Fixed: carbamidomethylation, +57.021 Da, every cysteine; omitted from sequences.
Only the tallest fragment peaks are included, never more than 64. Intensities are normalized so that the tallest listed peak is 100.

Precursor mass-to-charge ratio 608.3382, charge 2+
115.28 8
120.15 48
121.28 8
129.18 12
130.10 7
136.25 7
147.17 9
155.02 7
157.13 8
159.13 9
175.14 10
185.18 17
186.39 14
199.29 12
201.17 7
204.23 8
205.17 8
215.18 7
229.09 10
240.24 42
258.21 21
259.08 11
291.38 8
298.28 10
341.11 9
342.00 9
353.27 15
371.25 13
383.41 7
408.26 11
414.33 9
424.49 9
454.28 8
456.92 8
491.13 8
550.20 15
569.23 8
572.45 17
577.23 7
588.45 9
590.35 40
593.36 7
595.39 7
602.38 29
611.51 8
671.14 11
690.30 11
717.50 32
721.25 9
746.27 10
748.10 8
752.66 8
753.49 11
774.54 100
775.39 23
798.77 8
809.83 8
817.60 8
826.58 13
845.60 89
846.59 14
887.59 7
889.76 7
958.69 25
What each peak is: y(1)-H2O = 157.13, y(1) = 175.14, b(3)-H2O = 240.24, b(3) = 258.21, b(4)-H2O = 353.27, b(4) = 371.25, a(5) or y(9)-H2O²⁺ = 414.33, b(5)-H2O = 424.49, y(6) = 602.38, y(7) = 717.50, y(8) = 774.54, y(8) isotope = 775.39, y(9) = 845.60, y(9) isotope = 846.59, y(10) = 958.69
Possible peptides:
1. GSILAGDGSVLAR [99%]
Modified residues: none
Formula: C51H90N16O18
Precursor mass error: -0.0 ppm
Matched intensity: 46%
Precursor neutral mass: 1214.662 Da
Residues the ladder does not order: G1-I3, G8-A12

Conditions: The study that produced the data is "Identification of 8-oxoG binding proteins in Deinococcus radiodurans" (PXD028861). Organism(s): Deinococcus radiodurans R1 = ATCC 13939 = DSM 20539. Sample details: strain: R1 (ATCC 13939); material: whole-cell lysate; genotype: wild type; treatment: 8-oxoG-modified RNA bait; medium: TGY; time: harvested at OD600 0.8; extract: RNA affinity pull-down eluate. enzyme=trypsin. Fragmentation: HCD. MS2 resolution: low (0.5 m/z tolerance).